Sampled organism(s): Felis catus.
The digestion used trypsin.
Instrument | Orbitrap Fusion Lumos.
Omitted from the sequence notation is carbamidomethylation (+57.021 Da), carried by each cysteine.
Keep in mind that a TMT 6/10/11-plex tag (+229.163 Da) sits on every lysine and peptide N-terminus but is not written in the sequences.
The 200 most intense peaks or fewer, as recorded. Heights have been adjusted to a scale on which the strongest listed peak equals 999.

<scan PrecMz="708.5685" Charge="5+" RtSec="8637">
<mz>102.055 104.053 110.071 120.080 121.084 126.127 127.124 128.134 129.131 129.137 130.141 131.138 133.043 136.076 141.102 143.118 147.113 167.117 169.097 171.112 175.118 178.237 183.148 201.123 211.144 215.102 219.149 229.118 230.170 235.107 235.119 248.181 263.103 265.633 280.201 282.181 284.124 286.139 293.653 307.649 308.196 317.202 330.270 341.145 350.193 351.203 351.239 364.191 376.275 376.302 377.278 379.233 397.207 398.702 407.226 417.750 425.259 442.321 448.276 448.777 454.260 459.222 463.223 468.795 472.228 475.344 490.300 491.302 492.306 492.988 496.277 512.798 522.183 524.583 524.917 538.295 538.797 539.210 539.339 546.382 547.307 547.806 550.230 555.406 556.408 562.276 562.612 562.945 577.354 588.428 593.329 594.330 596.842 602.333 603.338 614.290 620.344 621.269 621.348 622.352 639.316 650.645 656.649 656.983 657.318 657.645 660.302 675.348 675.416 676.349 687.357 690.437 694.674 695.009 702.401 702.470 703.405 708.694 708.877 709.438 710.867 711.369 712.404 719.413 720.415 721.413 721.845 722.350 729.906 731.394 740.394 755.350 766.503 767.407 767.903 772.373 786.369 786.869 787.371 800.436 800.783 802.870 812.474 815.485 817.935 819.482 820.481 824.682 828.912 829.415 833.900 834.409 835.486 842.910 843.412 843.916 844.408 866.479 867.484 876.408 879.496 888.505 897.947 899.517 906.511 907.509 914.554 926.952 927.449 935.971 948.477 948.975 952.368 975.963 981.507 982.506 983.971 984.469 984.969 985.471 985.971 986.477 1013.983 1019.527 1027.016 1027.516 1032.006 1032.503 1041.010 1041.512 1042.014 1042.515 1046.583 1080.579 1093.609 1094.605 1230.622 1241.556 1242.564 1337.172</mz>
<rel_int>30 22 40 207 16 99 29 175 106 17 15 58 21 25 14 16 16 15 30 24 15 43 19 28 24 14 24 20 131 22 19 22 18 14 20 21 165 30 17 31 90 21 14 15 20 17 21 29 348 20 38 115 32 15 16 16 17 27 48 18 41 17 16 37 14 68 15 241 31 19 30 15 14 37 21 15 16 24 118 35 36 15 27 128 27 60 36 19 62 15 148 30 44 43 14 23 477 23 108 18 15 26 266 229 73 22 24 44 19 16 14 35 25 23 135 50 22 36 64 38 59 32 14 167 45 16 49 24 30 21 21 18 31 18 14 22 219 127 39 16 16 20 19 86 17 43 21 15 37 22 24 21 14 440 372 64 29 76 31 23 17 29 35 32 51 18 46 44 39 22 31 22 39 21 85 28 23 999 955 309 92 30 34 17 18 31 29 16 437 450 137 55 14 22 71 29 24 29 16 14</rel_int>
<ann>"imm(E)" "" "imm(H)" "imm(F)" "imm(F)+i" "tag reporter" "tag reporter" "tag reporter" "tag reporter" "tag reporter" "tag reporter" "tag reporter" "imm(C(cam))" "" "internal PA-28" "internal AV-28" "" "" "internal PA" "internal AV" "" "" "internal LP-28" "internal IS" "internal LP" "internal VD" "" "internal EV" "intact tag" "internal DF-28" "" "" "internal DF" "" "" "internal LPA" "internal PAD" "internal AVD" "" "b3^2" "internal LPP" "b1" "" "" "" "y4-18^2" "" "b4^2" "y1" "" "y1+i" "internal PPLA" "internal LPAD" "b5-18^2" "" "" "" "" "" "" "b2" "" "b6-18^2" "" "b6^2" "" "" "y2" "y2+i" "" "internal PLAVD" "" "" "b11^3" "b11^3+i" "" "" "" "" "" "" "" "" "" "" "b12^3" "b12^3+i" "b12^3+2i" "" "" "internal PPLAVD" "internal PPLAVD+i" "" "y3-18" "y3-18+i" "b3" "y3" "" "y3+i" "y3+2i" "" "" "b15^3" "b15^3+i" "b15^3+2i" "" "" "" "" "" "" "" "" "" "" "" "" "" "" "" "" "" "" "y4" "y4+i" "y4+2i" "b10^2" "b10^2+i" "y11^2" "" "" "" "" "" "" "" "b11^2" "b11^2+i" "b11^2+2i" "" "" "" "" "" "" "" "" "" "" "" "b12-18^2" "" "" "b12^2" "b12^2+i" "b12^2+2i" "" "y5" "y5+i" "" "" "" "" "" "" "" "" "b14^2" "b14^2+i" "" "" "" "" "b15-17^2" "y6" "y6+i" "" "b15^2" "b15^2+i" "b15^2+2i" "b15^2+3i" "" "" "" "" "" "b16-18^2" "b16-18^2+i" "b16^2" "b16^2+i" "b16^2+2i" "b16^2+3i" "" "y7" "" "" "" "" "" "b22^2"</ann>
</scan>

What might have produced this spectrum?
SHCISEVERDELPADLPPLAVDFVEDK
Certainty: 0.99
Next best: none found

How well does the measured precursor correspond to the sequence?
Theory gives m/z 708.5686; the error is then -0.2 ppm.

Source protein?
Albumin (ALB, P49064), residues 311 to 337.

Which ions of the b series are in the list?
b1, b2, b3, b4, b6, b10, b11, b12, b14, b15, b16 and b22.

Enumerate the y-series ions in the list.
y1, y2, y3, y4, y5, y6, y7 and y11.